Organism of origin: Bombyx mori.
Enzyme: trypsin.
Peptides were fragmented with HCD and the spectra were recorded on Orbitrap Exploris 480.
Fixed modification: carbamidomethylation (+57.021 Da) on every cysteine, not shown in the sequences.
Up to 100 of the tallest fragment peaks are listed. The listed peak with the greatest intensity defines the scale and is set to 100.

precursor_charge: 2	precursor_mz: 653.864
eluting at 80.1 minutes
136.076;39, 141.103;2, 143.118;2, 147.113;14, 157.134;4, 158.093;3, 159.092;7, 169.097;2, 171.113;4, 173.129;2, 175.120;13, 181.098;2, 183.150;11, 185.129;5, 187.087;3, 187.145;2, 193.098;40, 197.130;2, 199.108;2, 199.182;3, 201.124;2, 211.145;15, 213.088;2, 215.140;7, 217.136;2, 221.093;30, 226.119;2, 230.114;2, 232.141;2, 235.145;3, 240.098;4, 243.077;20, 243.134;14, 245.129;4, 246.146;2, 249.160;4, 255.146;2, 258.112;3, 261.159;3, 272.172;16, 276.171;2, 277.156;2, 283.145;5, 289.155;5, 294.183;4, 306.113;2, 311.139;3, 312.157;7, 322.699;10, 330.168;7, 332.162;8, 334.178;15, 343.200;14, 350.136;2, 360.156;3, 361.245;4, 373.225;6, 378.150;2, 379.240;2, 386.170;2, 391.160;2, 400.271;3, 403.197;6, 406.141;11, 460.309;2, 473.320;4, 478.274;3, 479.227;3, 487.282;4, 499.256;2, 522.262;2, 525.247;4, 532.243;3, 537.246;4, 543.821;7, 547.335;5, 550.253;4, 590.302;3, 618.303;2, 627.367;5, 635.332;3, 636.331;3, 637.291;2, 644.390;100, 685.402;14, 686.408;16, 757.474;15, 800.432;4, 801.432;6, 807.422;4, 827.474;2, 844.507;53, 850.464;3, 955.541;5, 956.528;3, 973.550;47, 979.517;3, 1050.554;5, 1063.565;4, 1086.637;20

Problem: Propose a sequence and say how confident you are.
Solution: GYLESLPFKPR
Chance of being right: 0.99

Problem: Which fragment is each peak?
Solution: 136.08 imm Y; 158.09 y1-NH3; 173.13 internal SL-CO; 175.12 y1; 183.15 internal LP-CO; 193.10 a2; 201.12 internal SL; 211.15 internal LP; 215.14 internal LE-CO; 217.14 internal PF-CO; 221.09 b2; 243.13 internal LE; 245.13 internal PF; 249.16 internal YL-CO; 255.15 y2-NH3; 272.17 y2; 276.17 internal FK; 277.16 internal YL; 312.16 internal LES-H2O; 322.70 y5++; 330.17 internal LES; 334.18 b3; 373.23 internal PFK; 379.24 y6++; 400.27 y3; 478.27 y8-H2O++; 487.28 y8++; 532.24 b5-H2O; 543.82 y9++; 547.34 y4; 550.25 b5; 627.37 y5-NH3; 644.39 y5; 757.47 y6; 827.47 y7-NH3; 844.51 y7; 955.54 y8-H2O; 956.53 y8-NH3; 973.55 y8; 1086.64 y9

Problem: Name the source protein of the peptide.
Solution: Mitogen-activated protein kinase (ERK, Q3C2L4), residues 265 to 275.